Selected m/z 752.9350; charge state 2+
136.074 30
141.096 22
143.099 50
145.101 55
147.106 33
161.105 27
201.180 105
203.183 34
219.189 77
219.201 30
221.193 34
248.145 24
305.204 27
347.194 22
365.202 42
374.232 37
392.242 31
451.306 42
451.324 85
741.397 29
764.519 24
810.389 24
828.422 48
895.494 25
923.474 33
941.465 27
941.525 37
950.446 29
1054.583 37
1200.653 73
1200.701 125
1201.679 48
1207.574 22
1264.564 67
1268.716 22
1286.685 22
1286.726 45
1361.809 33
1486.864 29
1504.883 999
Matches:
#1 (itraq8)-SGYESLLK(itraq8)	0.90
Calculated monoisotopic mass: 1503.8758 Da
Share of listed intensity explained: 48%
Bond coverage: 3 of 7
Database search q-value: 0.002
Protein's organism: Arachis hypogaea
Measured neutral mass: 1503.855 Da
Explained peaks:
  136.074 Imm-Y
  392.242 b1
  451.324 y1
  764.519 y4
  810.389 b5-H2O
  923.474 b6-H2O
  1054.583 b7
  1504.883 precursor

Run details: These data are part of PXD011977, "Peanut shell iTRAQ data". Taxon: Arachis hypogaea. The protein sample was treated with trypsin for digestion. Instrument for these spectra: TripleTOF 5600.